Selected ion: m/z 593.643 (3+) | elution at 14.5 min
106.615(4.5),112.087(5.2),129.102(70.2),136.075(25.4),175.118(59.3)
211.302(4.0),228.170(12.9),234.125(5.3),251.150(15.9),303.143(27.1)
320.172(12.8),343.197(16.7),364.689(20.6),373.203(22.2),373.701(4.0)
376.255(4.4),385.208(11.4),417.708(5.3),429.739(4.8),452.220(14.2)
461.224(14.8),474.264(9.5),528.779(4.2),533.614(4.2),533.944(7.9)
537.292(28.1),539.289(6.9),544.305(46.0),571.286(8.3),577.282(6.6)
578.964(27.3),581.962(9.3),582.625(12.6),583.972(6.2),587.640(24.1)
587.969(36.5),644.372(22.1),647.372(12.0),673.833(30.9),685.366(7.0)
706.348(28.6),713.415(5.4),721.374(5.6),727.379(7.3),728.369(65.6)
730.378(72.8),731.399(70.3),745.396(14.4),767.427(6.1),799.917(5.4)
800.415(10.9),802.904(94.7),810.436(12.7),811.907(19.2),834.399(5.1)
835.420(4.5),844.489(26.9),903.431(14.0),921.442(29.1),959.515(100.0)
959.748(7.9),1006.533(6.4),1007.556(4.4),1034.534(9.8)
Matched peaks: 175.118 -> y1; 745.396 -> y6; 373.203 -> y6++; 429.739 -> y7++; 537.292 -> y9++; 673.833 -> y12++; 730.378 -> y13++; 539.289 -> y14+++; 320.172 -> b2; 706.348 -> b6; 834.399 -> b7; 417.708 -> b7++; 921.442 -> b8; 461.224 -> b8++; 1034.534 -> b9; 802.904 -> b14++; 727.379 -> y6-H2O; 728.369 -> y6-NH3; 364.689 -> y6-NH3++; 528.779 -> y9-NH3++; 721.374 -> y13-H2O++; 799.917 -> y14-NH3++; 303.143 -> b2-NH3; 903.431 -> b8-H2O; 452.220 -> b8-H2O++; 1006.533 -> a9; 587.640 -> precursor-H2O+++; 587.969 -> precursor-NH3+++; 571.286 -> int(PTRTD); 112.087 -> R-NH3 immonium; 136.075 -> Y immonium
Possible sequences:
1. YRLGSEQSIPTRTDR, almost certain, 99%
Modified residues: none
Intensity explained: 55%
Neutral mass: 1777.907 Da

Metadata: The sample derives from Akkermansia muciniphila ATCC BAA-835. Experimental condition: strain: MucT (ATCC BAA-835); material: cells; medium: basal medium; treatment: vehicle control; time: 21 h. The digesting enzyme was trypsin. Tandem mass spectra were obtained on Orbitrap Exploris 480 by means of HCD fragmentation.